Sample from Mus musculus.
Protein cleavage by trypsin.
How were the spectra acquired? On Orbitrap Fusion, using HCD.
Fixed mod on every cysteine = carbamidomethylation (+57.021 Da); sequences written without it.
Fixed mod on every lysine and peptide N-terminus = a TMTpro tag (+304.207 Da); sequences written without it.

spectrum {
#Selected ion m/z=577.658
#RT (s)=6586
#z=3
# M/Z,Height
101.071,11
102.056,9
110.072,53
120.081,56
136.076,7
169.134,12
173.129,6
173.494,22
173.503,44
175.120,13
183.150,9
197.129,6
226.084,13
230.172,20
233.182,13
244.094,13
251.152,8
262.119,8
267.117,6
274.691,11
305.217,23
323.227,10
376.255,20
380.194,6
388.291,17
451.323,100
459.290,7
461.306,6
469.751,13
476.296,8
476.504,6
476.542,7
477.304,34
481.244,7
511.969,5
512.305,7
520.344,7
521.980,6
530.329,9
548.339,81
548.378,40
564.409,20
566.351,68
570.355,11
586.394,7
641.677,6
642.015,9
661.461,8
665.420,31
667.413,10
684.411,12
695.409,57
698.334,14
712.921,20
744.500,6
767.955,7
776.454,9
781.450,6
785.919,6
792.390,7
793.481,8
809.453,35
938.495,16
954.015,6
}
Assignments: Imm-Q (101.071) | Imm-E (102.056) | Imm-F (120.081) | internal NE-18 (226.084) | internal NE (244.094) | internal FN (262.119) | whole tag (305.217) | b1 (376.255) | y1 (451.323) | b2-18 (459.290) | b2 (477.304) | a3 (520.344) | b3-18 (530.329) | b3 (548.339) | y2 (566.351) | y3 (665.420) | a4 (667.413) | b4 (695.409) | y4-17 (776.454) | y4 (793.481) | b5 (809.453) | b6 (938.495)
Proposed sequence: ATAFNEQVDK
Match confidence: 99%
Theoretical neutral mass: 1729.9496 Da; Matched intensity: 55%; Bond coverage: 9 of 9; Taxon: Mus musculus; Measured neutral mass: 1729.952 Da